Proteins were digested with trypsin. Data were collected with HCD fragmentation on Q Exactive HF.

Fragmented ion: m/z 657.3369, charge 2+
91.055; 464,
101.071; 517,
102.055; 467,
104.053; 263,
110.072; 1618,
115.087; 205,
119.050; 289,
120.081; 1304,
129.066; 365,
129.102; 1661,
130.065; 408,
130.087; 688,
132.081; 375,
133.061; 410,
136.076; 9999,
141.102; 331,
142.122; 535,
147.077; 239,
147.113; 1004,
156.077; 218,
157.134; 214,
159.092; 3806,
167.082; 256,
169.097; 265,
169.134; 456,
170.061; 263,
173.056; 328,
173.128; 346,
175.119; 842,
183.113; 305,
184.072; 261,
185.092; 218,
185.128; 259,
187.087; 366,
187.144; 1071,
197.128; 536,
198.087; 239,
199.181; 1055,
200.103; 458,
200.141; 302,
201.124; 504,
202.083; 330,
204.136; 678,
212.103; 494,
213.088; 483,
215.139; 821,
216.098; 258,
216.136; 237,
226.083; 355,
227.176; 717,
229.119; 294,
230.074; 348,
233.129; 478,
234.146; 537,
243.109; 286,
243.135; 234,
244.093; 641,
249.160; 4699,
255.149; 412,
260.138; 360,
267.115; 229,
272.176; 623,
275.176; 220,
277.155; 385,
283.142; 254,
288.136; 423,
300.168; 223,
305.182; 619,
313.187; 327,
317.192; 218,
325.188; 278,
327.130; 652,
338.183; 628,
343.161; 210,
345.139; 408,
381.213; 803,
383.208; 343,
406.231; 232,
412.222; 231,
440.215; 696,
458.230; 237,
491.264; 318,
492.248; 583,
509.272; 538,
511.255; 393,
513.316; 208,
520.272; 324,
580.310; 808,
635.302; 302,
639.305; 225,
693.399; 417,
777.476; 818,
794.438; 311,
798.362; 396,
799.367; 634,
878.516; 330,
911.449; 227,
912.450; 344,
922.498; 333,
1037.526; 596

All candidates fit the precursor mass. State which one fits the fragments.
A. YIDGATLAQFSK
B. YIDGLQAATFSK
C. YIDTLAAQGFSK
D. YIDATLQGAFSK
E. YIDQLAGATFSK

Candidate A. Matched b and y ions per candidate: 10 for A, 6 for B, 6 for C, 7 for D and 7 for E.

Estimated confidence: 0.90
Peak labels:
* 101.071 = imm. Q
* 120.081 = imm. F
* 129.102 = y1-H2O+
* 130.087 = y1-NH3+
* 136.076 = imm. Y
* 147.113 = y1+
* 216.136 = y2-H2O+
* 234.146 = y2+
* 244.093 = internal DGA
* 249.160 = a2+
* 277.155 = b2+
* 313.187 = internal LAQ
* 345.139 = internal DGAT
* 381.213 = y3+
* 491.264 = y4-H2O+
* 492.248 = y4-NH3+
* 509.272 = y4+
* 580.310 = y5+
* 693.399 = y6+
* 794.438 = y7+
* 922.498 = y9+
* 1037.526 = y10+